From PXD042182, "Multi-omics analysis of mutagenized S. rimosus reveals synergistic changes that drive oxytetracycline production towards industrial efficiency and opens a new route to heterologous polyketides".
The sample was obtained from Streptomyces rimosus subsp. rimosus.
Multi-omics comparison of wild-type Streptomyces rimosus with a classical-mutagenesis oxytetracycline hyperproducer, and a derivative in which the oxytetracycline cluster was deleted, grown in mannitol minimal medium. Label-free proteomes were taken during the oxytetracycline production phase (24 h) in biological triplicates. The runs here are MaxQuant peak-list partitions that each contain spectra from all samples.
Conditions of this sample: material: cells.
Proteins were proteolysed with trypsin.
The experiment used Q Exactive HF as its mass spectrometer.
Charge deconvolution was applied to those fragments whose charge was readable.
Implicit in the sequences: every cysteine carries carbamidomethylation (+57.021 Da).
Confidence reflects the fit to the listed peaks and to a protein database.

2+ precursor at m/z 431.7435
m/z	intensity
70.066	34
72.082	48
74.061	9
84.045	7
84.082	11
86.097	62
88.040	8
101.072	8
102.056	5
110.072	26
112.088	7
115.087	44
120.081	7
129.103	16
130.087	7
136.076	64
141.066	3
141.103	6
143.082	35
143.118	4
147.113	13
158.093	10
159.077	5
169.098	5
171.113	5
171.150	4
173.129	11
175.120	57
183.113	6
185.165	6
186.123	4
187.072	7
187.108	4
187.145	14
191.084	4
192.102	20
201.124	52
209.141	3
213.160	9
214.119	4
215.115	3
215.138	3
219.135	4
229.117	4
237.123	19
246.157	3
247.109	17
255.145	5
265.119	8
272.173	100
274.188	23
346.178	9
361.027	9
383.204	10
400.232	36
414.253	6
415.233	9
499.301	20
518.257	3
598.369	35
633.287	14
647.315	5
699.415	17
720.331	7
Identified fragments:
175.120,y1
400.232,y3
499.301,y4
598.369,y5
699.415,y6
265.119,b2
158.093,y1-NH3
383.204,y3-NH3
247.109,b2-H2O
346.178,b3-H2O
237.123,a2
70.066,P immonium
72.082,V immonium
74.061,T immonium
84.045,Q-NH3 immonium
101.072,Q immonium
112.088,R-NH3 immonium
136.076,Y immonium
Potential peptides: {"YTVVPQR": "98%"}
Modified residues: none; Chemical formula: C39H63N11O11; Monoisotopic mass: 861.4709 Da; Error: +1.8 ppm; Matched intensity: 41%; Residues whose order the peaks leave open: P5-Q6